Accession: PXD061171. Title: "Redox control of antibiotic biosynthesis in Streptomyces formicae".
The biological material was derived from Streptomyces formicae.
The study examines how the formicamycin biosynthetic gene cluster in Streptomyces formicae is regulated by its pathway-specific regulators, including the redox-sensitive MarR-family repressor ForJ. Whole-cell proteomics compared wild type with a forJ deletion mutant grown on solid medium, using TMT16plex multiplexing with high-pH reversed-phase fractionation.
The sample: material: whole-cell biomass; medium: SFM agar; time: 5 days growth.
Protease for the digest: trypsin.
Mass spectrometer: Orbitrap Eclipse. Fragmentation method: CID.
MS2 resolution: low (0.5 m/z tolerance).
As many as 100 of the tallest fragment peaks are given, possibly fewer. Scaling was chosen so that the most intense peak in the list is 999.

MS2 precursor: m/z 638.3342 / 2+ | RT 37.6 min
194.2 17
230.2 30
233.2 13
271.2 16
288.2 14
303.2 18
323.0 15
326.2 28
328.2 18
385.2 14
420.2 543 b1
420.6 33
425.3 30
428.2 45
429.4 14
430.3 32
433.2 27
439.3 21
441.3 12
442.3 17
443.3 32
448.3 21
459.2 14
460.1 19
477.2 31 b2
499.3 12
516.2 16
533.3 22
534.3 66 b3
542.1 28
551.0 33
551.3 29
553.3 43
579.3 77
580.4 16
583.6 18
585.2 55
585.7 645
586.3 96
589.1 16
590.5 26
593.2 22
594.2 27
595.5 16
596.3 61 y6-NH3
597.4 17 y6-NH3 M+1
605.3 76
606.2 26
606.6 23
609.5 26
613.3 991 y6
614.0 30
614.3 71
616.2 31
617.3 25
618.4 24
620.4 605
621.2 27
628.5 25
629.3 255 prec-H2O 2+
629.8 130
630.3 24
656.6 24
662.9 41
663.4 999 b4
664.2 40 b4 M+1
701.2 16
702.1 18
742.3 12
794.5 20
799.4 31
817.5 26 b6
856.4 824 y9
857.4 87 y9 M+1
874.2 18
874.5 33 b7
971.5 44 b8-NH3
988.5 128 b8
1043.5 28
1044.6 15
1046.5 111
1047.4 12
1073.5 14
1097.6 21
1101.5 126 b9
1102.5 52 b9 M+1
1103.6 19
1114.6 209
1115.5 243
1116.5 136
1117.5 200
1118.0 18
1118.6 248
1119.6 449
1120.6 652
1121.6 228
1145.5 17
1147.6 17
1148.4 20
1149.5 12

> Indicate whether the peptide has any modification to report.
Yes, as follows: a TMTpro tag on the N-terminus.

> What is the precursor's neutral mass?
The calculation (m/z − 1.00728) × 2 returns 1274.654 Da.

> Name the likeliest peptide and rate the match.
[+304.2071]-DGGEPGGNIR
Estimated probability: 99%

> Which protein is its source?
Endonuclease/exonuclease/phosphatase family protein (J4032_25490, A0ABY3WV18), residues 404 to 413 (shared; other genes: 1).

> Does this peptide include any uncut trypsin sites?
None were missed.

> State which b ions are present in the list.
b1, b2, b3, b4, b6, b7, b8 and b9.